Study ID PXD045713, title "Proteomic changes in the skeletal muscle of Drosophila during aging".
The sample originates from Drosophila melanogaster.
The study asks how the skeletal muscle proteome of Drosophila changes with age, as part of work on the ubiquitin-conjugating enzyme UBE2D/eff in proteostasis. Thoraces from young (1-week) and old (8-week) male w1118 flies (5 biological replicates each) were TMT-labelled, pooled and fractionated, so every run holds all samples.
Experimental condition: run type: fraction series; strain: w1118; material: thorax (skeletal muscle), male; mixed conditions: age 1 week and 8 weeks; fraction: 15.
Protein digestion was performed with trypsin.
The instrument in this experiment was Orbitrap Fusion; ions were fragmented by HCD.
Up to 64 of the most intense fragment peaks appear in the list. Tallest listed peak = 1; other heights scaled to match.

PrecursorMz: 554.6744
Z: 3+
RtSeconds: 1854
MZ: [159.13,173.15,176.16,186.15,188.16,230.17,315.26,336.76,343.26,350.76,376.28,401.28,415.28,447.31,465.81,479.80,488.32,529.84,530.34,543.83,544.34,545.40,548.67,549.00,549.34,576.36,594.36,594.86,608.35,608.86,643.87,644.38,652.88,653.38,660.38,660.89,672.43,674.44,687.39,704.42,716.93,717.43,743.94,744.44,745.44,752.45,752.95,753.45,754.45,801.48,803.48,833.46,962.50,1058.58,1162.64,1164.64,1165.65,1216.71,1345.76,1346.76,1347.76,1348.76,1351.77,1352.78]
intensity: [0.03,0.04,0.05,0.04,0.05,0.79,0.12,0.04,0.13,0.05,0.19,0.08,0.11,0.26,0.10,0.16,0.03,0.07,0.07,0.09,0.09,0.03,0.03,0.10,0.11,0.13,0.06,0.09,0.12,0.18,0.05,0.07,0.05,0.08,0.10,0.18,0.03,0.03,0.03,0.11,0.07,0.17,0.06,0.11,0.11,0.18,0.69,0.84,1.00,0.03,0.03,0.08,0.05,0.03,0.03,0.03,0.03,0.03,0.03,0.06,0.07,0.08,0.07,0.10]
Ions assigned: 230.17 -> intact tag; 315.26 -> a1; 343.26 -> b1; 350.76 -> b2++; 376.28 -> y1; 415.28 -> b3++; 447.31 -> y2; 479.80 -> b4++; 543.83 -> b5++; 544.34 -> b5++ isotope; 548.67 -> parent-H2O+++; 549.00 -> parent-NH3+++; 549.34 -> parent-NH3+++ isotope; 576.36 -> y3; 608.35 -> b6++; 608.86 -> b6++ isotope; 643.87 -> b7++; 644.38 -> b7++ isotope; 660.38 -> y7++; 687.39 -> y4-NH3; 704.42 -> y4; 833.46 -> y5; 962.50 -> y6
Match: (+229.16)-IK(+229.16)EEQEAK(+229.16)
Chance of being right: 0.99
Alternative assignments: -
Elemental formula: C65[13C]12H131N14[15N]3O22 | Calculated mass: 1660.9968 Da | Precursor error: +2.7 ppm | Intensity explained: 39% | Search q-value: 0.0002 | Measured neutral mass: 1661.001 Da | Order not fixed by the main ion series: none